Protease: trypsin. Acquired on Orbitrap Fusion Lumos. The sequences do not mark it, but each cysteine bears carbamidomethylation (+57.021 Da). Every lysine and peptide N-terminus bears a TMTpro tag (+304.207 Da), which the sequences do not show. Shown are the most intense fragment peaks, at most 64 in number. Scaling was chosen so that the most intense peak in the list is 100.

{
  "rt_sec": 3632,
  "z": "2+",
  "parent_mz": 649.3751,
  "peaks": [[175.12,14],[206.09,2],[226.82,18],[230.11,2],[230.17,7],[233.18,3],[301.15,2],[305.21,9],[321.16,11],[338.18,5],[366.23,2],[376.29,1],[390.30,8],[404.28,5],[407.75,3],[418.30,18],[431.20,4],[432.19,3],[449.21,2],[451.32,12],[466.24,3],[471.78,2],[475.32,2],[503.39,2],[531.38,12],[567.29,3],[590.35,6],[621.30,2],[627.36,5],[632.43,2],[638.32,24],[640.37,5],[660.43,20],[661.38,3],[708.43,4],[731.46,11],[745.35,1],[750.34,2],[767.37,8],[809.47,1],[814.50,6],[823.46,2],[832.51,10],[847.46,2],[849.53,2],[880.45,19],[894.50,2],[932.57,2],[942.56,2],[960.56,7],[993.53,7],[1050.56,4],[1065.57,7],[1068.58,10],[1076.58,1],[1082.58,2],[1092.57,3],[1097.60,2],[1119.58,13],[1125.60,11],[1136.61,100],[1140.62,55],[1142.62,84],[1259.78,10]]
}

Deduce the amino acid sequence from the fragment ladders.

A neutral mass of 1296.736 Da follows from the precursor at m/z 649.3751 with charge 2+.

y ladder, read from the C-terminal end, beginning with water plus a proton (19.018):
y1 175.12: +156.10 = R
y2 338.18: +163.06 = Y
y3 466.24: +128.06 = Q
y4 567.29: +101.05 = T
y5 638.32: +71.03 = A
y6 767.37: +129.05 = E
y7 880.45: +113.08 = L/I
Gap from the last y ion to MH+: 417.29 = L/I with the terminal +304.21

The b series goes from the N-terminus, and its starting value is a proton (1.007):
b1 418.30: +417.29 = L/I with the terminal +304.21
b2 531.38: +113.08 = L/I
b3 660.43: +129.05 = E
b4 731.46: +71.03 = A
b5 832.51: +101.05 = T
b6 960.56: +128.05 = Q
End of the b ladder to MH+ - H2O: 319.17 = possibly R + Y (order not shown)

It matches LLEATQYR, which is 1296.736 Da by calculation. These steps cannot tell L from I.

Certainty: confident
Ions assigned: 638.32 (y5), 660.43 (b3), 880.45 (y7), 418.30 (b1), 175.12 (y1), 531.38 (b2), 731.46 (b4), 321.16 (y2-NH3), 832.51 (b5), 305.21 (cleaved tag), 390.30 (a1), 767.37 (y6), 960.56 (b6), 814.50 (b5-H2O), 640.37 (precursor-H2O++), 338.18 (y2), 567.29 (y4), 466.24 (y3), 942.56 (b6-H2O), 932.57 (a6), 503.39 (a2), 632.43 (a3), 621.30 (y5-NH3), 449.21 (y3-NH3), 750.34 (y6-NH3), 301.15 (int ATQ)